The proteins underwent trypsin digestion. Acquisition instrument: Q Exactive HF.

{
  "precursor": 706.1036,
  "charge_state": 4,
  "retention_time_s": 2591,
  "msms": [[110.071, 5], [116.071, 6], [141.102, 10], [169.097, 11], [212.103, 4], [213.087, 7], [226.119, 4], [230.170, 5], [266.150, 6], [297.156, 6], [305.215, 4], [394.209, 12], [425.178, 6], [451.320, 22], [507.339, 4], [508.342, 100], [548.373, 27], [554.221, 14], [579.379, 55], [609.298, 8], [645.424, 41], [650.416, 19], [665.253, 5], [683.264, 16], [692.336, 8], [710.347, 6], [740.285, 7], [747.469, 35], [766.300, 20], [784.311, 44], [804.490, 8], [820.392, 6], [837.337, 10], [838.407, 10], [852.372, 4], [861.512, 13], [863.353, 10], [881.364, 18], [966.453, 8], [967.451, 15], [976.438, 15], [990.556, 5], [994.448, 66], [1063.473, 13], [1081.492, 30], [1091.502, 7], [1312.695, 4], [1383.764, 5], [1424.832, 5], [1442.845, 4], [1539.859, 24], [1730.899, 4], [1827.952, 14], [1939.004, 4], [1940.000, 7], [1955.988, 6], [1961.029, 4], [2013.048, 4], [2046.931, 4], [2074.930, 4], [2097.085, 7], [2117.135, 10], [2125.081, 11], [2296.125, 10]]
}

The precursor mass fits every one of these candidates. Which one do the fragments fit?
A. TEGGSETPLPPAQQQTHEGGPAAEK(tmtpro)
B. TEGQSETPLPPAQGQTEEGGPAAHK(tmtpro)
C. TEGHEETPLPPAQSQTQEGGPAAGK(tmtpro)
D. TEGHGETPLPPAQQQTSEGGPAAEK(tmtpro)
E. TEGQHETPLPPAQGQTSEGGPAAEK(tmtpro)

Candidate C. The b and y ion matches total 1 for A, 1 for B, 18 for C, 3 for D and 1 for E.

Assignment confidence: 0.99
Peak labels: 110.071 [H immonium], 141.102 [internal PA-28], 169.097 [internal PA], 212.103 [internal GGP], 213.087 [b2-18], 226.119 [internal GPA], 266.150 [internal PPA], 297.156 [internal PAQ], 305.215 [tag ion], 394.209 [internal PPAQ], 425.178 [b4], 451.320 [y1], 508.342 [y2], 554.221 [b5], 579.379 [y3], 609.298 [internal PPAQSQ], 650.416 [y4], 665.253 [b6-18], 683.264 [b6], 747.469 [y5], 766.300 [b7-18], 784.311 [b7], 804.490 [y6], 861.512 [y7], 863.353 [b8-18], 881.364 [b8], 966.453 [a9], 976.438 [b9-18], 990.556 [y8], 994.448 [b9], 1091.502 [b10], 1730.899 [y15], 1827.952 [y16], 2046.931 [a20], 2074.930 [b20]